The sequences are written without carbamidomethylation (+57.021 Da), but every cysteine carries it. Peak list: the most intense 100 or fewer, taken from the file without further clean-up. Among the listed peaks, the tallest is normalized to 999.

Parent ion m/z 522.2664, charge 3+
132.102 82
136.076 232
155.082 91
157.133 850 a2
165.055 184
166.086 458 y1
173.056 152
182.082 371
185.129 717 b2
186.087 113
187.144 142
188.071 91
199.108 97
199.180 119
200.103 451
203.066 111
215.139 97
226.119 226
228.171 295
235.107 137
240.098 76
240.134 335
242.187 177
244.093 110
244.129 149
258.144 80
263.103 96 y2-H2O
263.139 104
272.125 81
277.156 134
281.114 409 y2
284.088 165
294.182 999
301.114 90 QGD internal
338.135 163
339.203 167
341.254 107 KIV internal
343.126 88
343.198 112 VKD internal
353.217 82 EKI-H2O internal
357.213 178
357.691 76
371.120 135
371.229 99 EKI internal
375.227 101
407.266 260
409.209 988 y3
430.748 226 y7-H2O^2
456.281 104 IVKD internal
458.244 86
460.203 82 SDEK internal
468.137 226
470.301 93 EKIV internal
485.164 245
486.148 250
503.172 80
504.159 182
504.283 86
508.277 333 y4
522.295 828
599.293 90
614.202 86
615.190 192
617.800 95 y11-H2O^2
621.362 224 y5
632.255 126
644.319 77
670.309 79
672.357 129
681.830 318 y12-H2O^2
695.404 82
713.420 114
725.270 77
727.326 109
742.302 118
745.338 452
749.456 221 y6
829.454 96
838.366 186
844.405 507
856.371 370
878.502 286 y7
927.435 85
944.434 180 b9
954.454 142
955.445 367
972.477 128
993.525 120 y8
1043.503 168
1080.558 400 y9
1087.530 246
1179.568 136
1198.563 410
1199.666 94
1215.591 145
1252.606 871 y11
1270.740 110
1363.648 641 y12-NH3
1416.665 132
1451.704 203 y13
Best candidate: IAQGDSDEKIVKDF
Confidence: 0.99
Modifications: none
Theoretical neutral mass: 1563.7781 Da
Mass error: -0.4 ppm
Explained intensity: 38%
Bonds covered: 12 of 13
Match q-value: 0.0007
Protein match: Mitochondrial Ribosomal Protein, Small (mrps-22, Q9U3Q0)
Residues: 289-302

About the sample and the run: This sample is of Caenorhabditis elegans origin. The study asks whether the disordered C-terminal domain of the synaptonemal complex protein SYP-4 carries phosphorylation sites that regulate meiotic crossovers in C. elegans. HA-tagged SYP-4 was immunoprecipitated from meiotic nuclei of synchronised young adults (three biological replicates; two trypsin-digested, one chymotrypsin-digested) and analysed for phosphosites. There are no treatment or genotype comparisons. Sample conditions: strain: syp-4::ha(ie29); gfp::cosa-1(meIs8); genotype: HA-tagged SYP-4, GFP-tagged COSA-1; material: meiotic nuclei from germline; time: young adult (48 hours after L1); medium: peptone-enriched nematode growth medium with E. coli OP50; treatment: bait: anti-HA antibody (SYP-4::HA); extract: anti-HA immunoprecipitation, in-gel digestion. Protease for the digest: chymotrypsin.